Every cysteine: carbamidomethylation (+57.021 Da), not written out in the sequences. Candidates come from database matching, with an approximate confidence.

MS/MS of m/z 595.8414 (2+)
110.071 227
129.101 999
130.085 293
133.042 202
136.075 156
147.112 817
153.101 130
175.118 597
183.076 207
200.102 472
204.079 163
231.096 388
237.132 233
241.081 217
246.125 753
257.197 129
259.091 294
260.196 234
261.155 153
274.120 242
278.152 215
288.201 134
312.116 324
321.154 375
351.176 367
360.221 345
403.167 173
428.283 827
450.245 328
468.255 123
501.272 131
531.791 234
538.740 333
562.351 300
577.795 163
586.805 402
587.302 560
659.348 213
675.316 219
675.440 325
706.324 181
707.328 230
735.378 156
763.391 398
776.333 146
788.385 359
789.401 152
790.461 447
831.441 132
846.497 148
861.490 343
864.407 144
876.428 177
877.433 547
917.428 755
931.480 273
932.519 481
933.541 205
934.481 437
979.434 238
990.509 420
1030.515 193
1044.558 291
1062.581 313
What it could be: {"KKEDYVPALK": "99%"}
Monoisotopic mass: 1189.6707 Da | Bond coverage: 5 of 9 | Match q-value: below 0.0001 | Observed mass: 1189.668 Da | Order not shown by the fragments: E3-V6, P7-A8
Matched peaks: {"y1-H2O": 129.101, "y1-NH3": 130.085, "Y immonium": 136.075, "y1": 147.112, "b2": 257.197, "y2": 260.196, "y4": 428.283, "y9^2": 531.791, "b6": 763.391, "b8": 931.480, "y8": 934.481, "b9": 1044.558, "y9": 1062.581}

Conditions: Organism(s): Homo sapiens. The sample: material: retinal pigment epithelium, organelle-enriched fraction; clinical group: no AMD (Minnesota Grading System stage 1). Protease for the digest: trypsin. Instrument = Orbitrap Fusion Lumos.